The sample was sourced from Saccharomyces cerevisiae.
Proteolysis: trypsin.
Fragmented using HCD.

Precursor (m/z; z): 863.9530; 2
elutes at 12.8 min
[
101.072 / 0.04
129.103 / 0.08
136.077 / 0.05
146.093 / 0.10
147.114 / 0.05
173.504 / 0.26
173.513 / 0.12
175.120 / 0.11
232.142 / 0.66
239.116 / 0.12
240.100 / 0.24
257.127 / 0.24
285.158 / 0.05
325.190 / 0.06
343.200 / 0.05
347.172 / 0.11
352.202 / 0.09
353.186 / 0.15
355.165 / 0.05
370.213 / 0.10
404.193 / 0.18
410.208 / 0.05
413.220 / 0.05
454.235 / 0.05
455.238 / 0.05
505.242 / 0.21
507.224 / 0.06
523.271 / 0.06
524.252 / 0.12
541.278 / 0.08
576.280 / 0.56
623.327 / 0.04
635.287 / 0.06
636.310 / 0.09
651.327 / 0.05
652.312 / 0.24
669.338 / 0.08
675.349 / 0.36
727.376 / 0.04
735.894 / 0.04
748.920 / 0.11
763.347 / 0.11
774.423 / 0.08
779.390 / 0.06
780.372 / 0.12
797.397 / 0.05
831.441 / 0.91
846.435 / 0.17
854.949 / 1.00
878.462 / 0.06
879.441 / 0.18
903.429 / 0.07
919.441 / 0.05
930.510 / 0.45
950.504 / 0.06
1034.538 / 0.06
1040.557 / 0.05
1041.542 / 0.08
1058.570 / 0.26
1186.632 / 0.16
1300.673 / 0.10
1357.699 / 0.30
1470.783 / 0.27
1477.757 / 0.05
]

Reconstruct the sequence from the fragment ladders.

Precursor m/z 863.9530 at 2+ works out to 1725.891 Da neutral mass.

Here is the y series, read from the C-terminus and starting from water plus a proton (19.018):
y1 175.120: +156.102 = R
y2 232.142: +57.022 = G
y3 347.172: +115.030 = a gap consistent with D
y4 404.193: +57.021 = G
y5 505.242: +101.049 = T
y6 576.280: +71.038 = A
y7 675.349: +99.069 = V
y8 774.423: +99.074 = V
y9 831.441: +57.018 = G
y10 930.510: +99.069 = V
y11 1058.570: +128.060 = Q
y12 1186.632: +128.062 = Q
y13 1300.673: +114.041 = N
y14 1357.699: +57.026 = G
y15 1470.783: +113.084 = L/I
Intact peptide (MH+) less the final y ion: 256.12 = a gap consistent with Q + Q

b series read N-terminus first; origin at a proton (1.007):
b2 257.127: +256.120 = a gap consistent with Q + Q
b3 370.213: +113.086 = L/I
b5 541.278: +171.065 = tentatively G + N, order unknown
b6 669.338: +128.060 = Q
b7 797.397: +128.059 = Q

Sequence with mass gaps: <256.120>LGNQQVGVVATG<115.030>GR. L is written for L/I.

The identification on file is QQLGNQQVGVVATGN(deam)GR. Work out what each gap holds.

- QQ: calculated 256.117, observed 256.120
- N(deam): calculated 115.027, observed 115.030
Peptide mass: 1725.876 Da (calculated).

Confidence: 0.99
Peak labels: a1+ = 101.072; y1+ = 175.120; y2+ = 232.142; b2-H2O+ = 239.116; b2-NH3+ = 240.100; b2+ = 257.127; int(LGN) = 285.158; y3+ = 347.172; b3-H2O+ = 352.202; b3-NH3+ = 353.186; b3+ = 370.213; y4+ = 404.193; b4-NH3+ = 410.208; int(QLGN) = 413.220; y5+ = 505.242; b5-H2O+ = 523.271; b5-NH3+ = 524.252; b5+ = 541.278; y6+ = 576.280; b6-H2O+ = 651.327; b6-NH3+ = 652.312; b6+ = 669.338; y7+ = 675.349; y15-NH3++ = 727.376; y15++ = 735.894; y8+ = 774.423; b7-H2O+ = 779.390; b7-NH3+ = 780.372; b7+ = 797.397; y9+ = 831.441; precursor-H2O++ = 854.949; b8-H2O+ = 878.462; b8-NH3+ = 879.441; y10+ = 930.510; y11-H2O+ = 1040.557; y11-NH3+ = 1041.542; y11+ = 1058.570; y12+ = 1186.632; y13+ = 1300.673; y14+ = 1357.699; y15+ = 1470.783; b15-H2O+ = 1477.757